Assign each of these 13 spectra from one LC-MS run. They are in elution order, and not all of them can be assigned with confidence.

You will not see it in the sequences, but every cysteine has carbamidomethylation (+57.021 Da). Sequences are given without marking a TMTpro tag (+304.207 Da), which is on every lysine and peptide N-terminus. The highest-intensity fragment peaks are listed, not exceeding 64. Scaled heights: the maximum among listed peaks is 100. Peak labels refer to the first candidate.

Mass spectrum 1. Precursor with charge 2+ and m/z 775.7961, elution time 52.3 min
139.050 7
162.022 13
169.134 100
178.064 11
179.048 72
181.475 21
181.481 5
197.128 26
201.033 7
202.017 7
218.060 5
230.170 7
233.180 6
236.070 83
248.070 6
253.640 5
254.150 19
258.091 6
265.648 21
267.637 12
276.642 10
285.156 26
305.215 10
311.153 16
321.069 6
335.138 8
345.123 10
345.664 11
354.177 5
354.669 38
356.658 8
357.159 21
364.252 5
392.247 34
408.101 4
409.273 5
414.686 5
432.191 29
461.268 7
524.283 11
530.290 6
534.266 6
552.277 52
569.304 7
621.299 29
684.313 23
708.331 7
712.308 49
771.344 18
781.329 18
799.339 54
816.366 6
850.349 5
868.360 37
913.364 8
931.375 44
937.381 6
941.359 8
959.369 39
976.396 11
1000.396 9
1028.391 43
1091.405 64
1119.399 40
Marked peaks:
int(PV-CO)	169.134
y1	179.048
int(PV)	197.128
y2-H2O	218.060
y2	236.070
int(CS)	248.070
int(PVG)	254.150
int(CP)	258.091
whole tag	305.215
int(CC)	321.069
y3	335.138
int(CPV)	357.159
a1	364.252
b1	392.247
int(CCS)	408.101
y4	432.191
a2	524.283
b2-H2O	534.266
b2	552.277
a3	684.313
b3	712.308
a4	771.344
b4-H2O	781.329
b4	799.339
a5	931.375
b5-H2O	941.359
b5	959.369
a6	1091.405
b6	1119.399
ID: SCCSCCPVGC
Certainty: high

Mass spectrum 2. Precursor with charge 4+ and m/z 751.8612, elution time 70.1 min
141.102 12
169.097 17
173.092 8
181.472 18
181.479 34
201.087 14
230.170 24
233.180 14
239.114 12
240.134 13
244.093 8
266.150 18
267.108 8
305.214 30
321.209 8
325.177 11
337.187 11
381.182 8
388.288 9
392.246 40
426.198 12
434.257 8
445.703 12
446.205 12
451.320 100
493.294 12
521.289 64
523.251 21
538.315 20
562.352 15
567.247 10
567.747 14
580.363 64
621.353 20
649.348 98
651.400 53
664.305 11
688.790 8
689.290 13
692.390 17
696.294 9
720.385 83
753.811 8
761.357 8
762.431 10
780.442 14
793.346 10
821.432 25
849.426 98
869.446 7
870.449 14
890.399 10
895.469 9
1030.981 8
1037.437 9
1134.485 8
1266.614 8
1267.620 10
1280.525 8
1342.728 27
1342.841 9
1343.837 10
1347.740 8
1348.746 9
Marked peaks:
int(PA-CO)	141.102
int(PA)	169.097
int(AE-CO)	173.092
int(AE)	201.087
int(TH)	239.114
int(PAA)	240.134
int(DQ)	244.093
int(PPA)	266.150
int(HE)	267.108
whole tag	305.214
int(PPAA)	337.187
b1	392.246
int(QAEP)	426.198
y1	451.320
a2	493.294
b2	521.289
int(PPAAAD)	523.251
y2-H2O	562.352
y2	580.363
a3	621.353
b3	649.348
y3	651.400
a4	692.390
b4	720.385
y4-H2O	762.431
y4	780.442
a5	821.432
b5	849.426
y5	895.469
y9	1266.614
y9 iso1	1267.620
ID: SEQAEPPAAADTHEAGDQN(+0.98)EAEK
Certainty: fairly high

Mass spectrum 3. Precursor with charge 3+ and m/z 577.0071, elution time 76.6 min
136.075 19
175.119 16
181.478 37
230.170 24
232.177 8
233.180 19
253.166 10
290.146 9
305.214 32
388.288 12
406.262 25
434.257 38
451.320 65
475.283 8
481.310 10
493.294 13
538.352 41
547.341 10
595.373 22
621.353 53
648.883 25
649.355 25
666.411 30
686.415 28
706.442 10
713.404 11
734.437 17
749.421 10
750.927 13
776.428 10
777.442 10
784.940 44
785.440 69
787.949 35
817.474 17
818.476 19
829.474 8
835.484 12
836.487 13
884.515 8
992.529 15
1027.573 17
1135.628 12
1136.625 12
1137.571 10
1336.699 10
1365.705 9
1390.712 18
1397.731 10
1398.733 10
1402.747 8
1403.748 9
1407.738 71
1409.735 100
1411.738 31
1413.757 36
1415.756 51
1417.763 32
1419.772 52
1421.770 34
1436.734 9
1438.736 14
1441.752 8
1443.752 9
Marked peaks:
whole tag	305.214
b1	406.262
y1	451.320
b2-H2O	475.283
b2	493.294
y2	538.352
b3	621.353
y3	666.411
a4	706.442
b4	734.437
y4-NH3	777.442
b5-H2O	817.474
b5-H2O iso1	818.476
b5	835.484
b5 iso1	836.487
ID: TSQLTVQQSK via the M+1 peak
Certainty: medium
Not ruled out: TSQLTVQ(+0.98)QSK [very low]
The 1 Da shift has two readings: isotope or deamidation.

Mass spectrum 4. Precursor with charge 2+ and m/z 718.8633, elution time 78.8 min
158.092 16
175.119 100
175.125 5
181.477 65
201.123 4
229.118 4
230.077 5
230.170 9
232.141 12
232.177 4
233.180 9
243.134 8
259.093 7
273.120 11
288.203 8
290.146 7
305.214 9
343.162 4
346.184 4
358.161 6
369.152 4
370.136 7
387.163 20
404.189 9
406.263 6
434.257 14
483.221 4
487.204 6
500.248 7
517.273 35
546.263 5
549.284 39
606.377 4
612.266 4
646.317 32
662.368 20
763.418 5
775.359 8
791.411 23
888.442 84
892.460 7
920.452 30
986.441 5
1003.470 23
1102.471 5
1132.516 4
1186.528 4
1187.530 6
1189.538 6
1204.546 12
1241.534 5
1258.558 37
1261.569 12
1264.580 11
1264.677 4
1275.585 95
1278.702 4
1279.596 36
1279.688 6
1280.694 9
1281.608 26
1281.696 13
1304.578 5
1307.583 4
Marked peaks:
y1-NH3	158.092
y1	175.119
int(DL-CO)	201.123
int(DL)	229.118
int(ND)	230.077
int(LQ(+0.98))	243.134
int(Q(+0.98)E)	259.093
y2-NH3	273.120
y2	290.146
whole tag	305.214
int(LND)	343.162
int(DLQ(+0.98))	358.161
y3-NH3	387.163
y3	404.189
a1	406.263
b1	434.257
int(DLQ(+0.98)E)	487.204
y4-NH3	500.248
y4	517.273
b2	549.284
y5	646.317
b3	662.368
a4	763.418
y6	775.359
b4	791.411
y7	888.442
a5	892.460
b5	920.452
y8-NH3	986.441
y8	1003.470
ID: EDLQ(+0.98)ELNDR
Certainty: high

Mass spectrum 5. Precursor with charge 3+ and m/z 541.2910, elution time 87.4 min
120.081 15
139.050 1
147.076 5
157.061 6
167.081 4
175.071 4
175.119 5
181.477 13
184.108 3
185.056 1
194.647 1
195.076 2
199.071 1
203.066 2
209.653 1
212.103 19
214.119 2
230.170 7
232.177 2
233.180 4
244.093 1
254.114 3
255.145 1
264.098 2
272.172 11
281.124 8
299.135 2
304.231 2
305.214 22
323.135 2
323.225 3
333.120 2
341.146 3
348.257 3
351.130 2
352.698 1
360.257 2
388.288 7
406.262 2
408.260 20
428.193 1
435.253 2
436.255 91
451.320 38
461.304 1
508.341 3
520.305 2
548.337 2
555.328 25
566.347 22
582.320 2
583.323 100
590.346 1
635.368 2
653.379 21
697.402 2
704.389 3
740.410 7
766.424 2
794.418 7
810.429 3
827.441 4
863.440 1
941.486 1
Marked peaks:
Imm-F	120.081
int(SS-CO)	147.076
int(SS-H2O)	157.061
int(SS)	175.071
int(PN-CO)	184.108
int(SD-H2O)	185.056
int(SD)	203.066
int(PN)	212.103
int(PNS-H2O)	281.124
int(PNS)	299.135
whole tag	305.214
a1	408.260
b1	436.255
y1	451.320
y2-H2O	548.337
a2	555.328
y2	566.347
b2	583.323
y3-H2O	635.368
y3	653.379
y4	740.410
a4	766.424
b4	794.418
y5	827.441
b5-H2O	863.440
y6	941.486
ID: MFPNSSSDK via the M+1 peak
Certainty: high

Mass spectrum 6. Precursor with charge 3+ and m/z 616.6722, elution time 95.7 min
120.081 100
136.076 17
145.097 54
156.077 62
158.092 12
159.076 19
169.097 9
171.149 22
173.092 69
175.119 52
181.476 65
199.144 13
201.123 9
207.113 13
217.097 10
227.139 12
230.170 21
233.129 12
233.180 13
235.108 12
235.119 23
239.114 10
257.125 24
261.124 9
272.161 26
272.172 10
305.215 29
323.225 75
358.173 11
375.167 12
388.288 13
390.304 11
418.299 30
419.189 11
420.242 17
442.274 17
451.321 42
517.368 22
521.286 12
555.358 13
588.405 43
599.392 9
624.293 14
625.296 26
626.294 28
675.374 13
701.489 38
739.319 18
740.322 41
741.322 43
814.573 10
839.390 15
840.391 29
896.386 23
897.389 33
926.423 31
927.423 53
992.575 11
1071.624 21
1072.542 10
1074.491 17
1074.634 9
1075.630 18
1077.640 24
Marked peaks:
y1-NH3	158.092
y1	175.119
whole tag	305.215
a1	390.304
b1	418.299
y3	419.189
b2	517.368
b3	588.405
b4	701.489
b5	814.573
y7	896.386
y7 iso1	897.389
ID: LVALIHPHQDEDR via the M+1 peak
Certainty: low
Not ruled out: IVALIHPHQDEDR via the M+1 peak [low]
Mass alone cannot separate the I and L versions.

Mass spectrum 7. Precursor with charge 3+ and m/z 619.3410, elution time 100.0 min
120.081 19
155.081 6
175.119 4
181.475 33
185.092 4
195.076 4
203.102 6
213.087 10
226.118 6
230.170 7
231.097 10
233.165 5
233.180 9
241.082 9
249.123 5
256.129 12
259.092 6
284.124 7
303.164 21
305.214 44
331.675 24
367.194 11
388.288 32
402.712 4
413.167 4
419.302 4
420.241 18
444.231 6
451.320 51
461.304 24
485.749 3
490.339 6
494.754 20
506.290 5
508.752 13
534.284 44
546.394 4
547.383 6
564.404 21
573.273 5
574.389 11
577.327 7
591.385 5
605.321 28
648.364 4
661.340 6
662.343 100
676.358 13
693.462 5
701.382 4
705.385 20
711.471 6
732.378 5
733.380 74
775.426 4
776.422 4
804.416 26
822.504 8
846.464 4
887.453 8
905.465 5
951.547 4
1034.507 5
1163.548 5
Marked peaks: none made
ID: no reliable match

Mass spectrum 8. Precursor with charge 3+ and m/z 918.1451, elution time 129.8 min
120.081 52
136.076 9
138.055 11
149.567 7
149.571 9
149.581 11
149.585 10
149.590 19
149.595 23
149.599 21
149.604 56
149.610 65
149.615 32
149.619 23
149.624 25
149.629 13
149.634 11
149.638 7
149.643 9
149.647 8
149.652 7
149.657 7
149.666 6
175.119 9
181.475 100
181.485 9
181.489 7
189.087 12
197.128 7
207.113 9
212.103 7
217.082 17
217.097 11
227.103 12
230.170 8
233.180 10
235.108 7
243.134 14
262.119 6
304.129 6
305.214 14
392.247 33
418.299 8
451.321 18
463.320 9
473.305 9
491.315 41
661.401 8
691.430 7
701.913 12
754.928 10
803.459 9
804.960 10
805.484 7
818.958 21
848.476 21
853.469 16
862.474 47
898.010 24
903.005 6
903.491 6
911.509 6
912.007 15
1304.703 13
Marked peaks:
Imm-F	120.081
y2-H2O	243.134
whole tag	305.214
b1	392.247
a2	463.320
b2-H2O	473.305
b2	491.315
b11++	754.928
b5	803.459
b12++	818.958
b13-H2O++	853.469
b13++	862.474
b14-H2O++	903.005
b14-NH3++	903.491
b14++	912.007
ID: SVPNTPLRPNQQSVFNSSFSEL
Certainty: fairly high

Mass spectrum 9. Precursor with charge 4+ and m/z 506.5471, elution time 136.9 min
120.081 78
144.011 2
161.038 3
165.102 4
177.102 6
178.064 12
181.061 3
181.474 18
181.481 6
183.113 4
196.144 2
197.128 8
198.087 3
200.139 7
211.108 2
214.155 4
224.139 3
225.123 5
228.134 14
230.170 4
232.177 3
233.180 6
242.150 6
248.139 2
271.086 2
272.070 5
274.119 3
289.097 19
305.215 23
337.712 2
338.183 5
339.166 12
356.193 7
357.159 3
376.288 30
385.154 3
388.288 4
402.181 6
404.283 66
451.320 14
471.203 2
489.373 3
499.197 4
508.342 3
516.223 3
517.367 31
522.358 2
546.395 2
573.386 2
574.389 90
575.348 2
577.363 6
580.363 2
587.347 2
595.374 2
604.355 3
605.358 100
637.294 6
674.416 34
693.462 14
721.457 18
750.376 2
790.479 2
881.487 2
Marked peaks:
Imm-F	120.081
int(LN-CO)	200.139
int(QL-CO)	214.155
int(LN)	228.134
int(QL)	242.150
int(CQ)	289.097
whole tag	305.215
y4++	337.712
int(QLN)	356.193
a1	376.288
int(CQL)	402.181
b1	404.283
y1	451.320
a2	489.373
y2	508.342
int(CQLN)	516.223
b2	517.367
a3	546.395
b3	574.389
y3	577.363
y4	674.416
a4	693.462
b4	721.457
b5	881.487
ID: VLGFCQLNLPS(-18.01)GK
Certainty: fairly high

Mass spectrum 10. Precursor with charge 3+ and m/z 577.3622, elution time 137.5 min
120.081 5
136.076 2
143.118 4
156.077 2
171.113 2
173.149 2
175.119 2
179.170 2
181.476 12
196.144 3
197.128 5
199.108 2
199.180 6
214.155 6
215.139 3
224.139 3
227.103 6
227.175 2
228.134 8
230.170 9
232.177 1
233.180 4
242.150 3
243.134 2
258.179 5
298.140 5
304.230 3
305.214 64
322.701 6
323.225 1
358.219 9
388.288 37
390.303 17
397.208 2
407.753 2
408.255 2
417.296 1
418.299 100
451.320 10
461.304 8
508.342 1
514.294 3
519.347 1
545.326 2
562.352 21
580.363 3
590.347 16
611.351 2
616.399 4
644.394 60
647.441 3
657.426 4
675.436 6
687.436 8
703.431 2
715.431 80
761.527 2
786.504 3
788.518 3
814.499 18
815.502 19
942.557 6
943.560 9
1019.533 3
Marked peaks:
int(AV-CO)	143.118
int(AV)	171.113
int(PE-CO)	199.108
int(LI-CO)	199.180
int(QL-CO)	214.155
int(PE)	227.103
int(LI)	227.175
int(VQ)	228.134
int(QL)	242.150
int(PEA)	298.140
whole tag	305.214
a1	390.303
int(PEAV)	397.208
b1	418.299
y1	451.320
y2-NH3	545.326
y2	562.352
a3	616.399
b3	644.394
y3-H2O	657.426
y3	675.436
a4	687.436
b4	715.431
a5	786.504
y4	788.518
b5	814.499
b6	942.557
ID: LPEAVQLIE(-18.01)K
Certainty: fairly high

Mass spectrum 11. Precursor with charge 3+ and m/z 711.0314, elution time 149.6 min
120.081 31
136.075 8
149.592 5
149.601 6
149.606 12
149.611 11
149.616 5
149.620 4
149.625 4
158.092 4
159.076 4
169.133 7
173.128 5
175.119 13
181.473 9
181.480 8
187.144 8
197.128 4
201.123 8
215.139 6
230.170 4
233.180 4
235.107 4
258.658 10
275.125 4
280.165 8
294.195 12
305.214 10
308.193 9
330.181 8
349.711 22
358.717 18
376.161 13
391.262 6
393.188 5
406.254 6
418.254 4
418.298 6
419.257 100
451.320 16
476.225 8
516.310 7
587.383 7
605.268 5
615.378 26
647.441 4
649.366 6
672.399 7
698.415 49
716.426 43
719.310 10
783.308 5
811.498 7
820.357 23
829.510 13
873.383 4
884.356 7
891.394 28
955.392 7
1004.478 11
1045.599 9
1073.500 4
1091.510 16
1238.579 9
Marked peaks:
Imm-F	120.081
y1-NH3	158.092
int(PV-CO)	169.133
int(VT-CO)	173.128
y1	175.119
int(TI-CO)	187.144
int(PV)	197.128
int(VT)	201.123
int(TI)	215.139
int(FS)	235.107
whole tag	305.214
y2-NH3	376.161
a1	391.262
y2	393.188
b1	419.257
y3-CH4SO	476.225
b2	516.310
a3	587.383
y4-CH4SO	605.268
b3	615.378
b4-H2O	698.415
b4	716.426
y5-CH4SO	719.310
y5	783.308
b5-H2O	811.498
y6-CH4SO	820.357
b5	829.510
y6	884.356
y7-CH4SO	891.394
y7	955.392
y8-CH4SO	1004.478
b7-H2O	1045.599
y9-CH4SO	1091.510
y10-CH4SO	1238.579
ID: NPVTIFSLATNEM(+15.99)W(+31.99)R
Certainty: fairly high

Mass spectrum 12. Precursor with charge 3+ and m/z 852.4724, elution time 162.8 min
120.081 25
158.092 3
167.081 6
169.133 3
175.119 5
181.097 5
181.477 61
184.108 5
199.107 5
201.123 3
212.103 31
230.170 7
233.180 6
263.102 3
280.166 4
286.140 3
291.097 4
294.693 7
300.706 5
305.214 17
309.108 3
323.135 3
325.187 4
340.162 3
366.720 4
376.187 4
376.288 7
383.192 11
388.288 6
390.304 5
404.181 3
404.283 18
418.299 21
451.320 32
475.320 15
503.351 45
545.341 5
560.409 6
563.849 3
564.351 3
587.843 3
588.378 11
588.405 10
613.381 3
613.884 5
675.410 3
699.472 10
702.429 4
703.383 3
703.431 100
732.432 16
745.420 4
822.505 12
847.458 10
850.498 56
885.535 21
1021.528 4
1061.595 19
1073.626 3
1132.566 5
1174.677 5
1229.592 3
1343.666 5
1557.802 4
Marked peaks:
Imm-F	120.081
y1-NH3	158.092
y1	175.119
int(VAD)	286.140
whole tag	305.214
int(PNQ(-17.03))	323.135
a1	376.288
int(PVAD)	383.192
b1	404.283
b2	503.351
y5	545.341
b4	699.472
y7	745.420
b6	885.535
y9	1021.528
y10	1132.566
y12	1343.666
y14	1557.802
ID: VVPVADIITPNQ(-17.03)FEAELLSGR
Certainty: low
Not ruled out: VVPVADIITPN(-17.03)QFEAELLSGR [very low]
The site of the modification is ambiguous.

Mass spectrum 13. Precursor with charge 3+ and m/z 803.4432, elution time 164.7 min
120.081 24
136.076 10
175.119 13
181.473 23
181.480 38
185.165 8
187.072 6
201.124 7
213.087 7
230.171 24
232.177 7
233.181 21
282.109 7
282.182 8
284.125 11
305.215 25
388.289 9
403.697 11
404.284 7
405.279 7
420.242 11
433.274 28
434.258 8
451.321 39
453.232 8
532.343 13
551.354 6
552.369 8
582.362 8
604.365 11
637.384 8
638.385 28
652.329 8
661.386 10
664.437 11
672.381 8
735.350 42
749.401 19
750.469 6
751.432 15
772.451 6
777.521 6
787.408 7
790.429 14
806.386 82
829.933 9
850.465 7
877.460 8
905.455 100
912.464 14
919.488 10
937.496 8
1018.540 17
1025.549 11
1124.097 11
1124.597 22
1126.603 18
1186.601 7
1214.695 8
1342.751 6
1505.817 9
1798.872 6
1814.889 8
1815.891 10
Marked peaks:
Imm-Y	136.076
whole tag	305.215
a1	405.279
b1	433.274
y1	451.321
b2	532.343
y3	637.384
b3	661.386
y4	750.469
b4	790.429
y8	1214.695
y9	1342.751
y10	1505.817
ID: QVEELYQSLLELGEK plus a sodium ion in place of a proton (+21.982 Da), site not determined
Certainty: fairly high

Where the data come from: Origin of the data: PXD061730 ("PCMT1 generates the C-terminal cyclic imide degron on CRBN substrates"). Organisms in this study: Homo sapiens and Mus musculus. Experimental condition: run type: fraction series; material: hippocampus; tmt channels: wild type and Crbn knockout mice (4 each); fraction: 14. Proteolysis was carried out with trypsin. Tandem mass spectra were obtained on Orbitrap Eclipse by means of HCD fragmentation.